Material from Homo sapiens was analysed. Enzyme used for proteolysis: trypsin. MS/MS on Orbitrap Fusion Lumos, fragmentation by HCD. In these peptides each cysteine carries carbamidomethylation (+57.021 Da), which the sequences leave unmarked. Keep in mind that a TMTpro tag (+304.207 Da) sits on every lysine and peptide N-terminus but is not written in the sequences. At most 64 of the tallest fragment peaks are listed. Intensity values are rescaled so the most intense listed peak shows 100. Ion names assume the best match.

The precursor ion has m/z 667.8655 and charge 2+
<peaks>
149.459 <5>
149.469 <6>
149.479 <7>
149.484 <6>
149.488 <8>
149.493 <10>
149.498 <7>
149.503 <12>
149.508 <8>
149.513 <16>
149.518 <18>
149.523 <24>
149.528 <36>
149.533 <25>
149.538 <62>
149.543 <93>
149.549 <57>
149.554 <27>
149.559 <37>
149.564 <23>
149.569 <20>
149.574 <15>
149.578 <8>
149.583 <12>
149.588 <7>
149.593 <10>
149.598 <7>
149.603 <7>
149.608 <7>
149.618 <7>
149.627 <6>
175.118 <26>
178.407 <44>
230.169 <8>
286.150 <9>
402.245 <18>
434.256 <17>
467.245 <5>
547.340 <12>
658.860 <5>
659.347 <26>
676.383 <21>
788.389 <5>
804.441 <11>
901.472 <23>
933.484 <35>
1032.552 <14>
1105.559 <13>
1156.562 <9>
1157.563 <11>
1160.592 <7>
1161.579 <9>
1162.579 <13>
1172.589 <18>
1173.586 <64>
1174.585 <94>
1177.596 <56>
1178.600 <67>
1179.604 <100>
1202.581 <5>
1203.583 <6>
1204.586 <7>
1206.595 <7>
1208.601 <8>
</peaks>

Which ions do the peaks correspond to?
| m/z | ion |
|---|---|
| 175.118 | y_1 |
| 402.245 | y_3 |
| 659.347 | y_5 |
| 788.389 | y_6 |
| 901.472 | y_7 |
| 434.256 | b_1 |
| 547.340 | b_2 |
| 676.383 | b_3 |
| 804.441 | b_4 |
| 933.484 | b_5 |
| 1032.552 | b_6 |
| 286.150 | y_2-NH3 |
| 658.860 | precursor-H2O++ |

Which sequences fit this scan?
ELEQEVQR
Est. probability: 99%

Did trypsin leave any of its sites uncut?
Count: 0.

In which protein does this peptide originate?
tRNA pseudouridine(38/39) synthase (PUS3, Q9BZE2), residues 20 to 27.

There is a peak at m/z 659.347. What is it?
m/z 659.347 = y_5; the last 5 residues (QEVQR), charge 1+.

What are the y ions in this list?
y1, y3, y5, y6 and y7.